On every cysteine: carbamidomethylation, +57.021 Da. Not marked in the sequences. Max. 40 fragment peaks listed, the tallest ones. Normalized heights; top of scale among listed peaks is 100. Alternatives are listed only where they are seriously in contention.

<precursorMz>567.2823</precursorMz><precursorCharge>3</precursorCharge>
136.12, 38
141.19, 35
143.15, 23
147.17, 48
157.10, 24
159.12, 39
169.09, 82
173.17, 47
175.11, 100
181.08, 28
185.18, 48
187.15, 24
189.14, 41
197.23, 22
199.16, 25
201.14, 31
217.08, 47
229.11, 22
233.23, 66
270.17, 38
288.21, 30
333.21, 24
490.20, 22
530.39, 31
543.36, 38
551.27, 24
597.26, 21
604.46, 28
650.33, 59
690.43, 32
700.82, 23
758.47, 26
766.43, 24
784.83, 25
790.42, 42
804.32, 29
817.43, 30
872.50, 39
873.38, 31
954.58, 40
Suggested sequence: MPATPTFHTDGNLGLK (99%)
PTMs: none
Theoretical neutral mass: 1698.8399 Da
Mass error: -8.7 ppm
Bond coverage: 9 of 15
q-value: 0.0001
Taxon: Prymnesium parvum
Order not fixed by the main ion series: P5-T6, T9-L13, G14-L15
Assigned peaks:
147.17: y1
159.12: y3²⁺
201.14: a2
229.11: b2
551.27: y10²⁺
650.33: y12²⁺
700.82: y13²⁺
784.83: y15²⁺
817.43: y8
954.58: y9

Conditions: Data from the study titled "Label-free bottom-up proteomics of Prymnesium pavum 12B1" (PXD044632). Organism(s): Prymnesium parvum. Recorded for this sample: strain: 12B1; material: lyophilized cell pellet; extract: tryptic peptides (urea/SDS lysate). The protease here was trypsin. Instrument: Orbitrap Fusion, HCD. Fragment m/z values are accurate only to about 0.5.